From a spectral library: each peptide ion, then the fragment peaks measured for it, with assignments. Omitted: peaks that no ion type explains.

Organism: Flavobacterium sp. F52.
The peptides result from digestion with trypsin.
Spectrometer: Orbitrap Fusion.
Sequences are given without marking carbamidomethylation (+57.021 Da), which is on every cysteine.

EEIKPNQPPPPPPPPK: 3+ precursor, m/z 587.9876
259.09	9	b2
340.16	17	int. PNQ
341.22	19	y3
354.16	10	b3-18
365.22	9	y7(2+)
389.22	11	int. PPPP
411.21	12	b7-18(2+)
413.74	26	y8(2+)
420.22	10	b7(2+)
438.27	48	y4
459.74	9	b8-18(2+)
462.27	51	y9(2+)
468.25	12	int. KPNQ
482.26	4	b4-18
535.32	95	y5
579.31	11	b5-18
583.32	4	y11(2+)
632.37	100	y6
693.35	14	b6-18
711.37	15	b6
729.43	93	y7
821.41	26	b7-18
826.48	50	y8
839.42	60	b7
923.54	9	y9
Confidence: 99%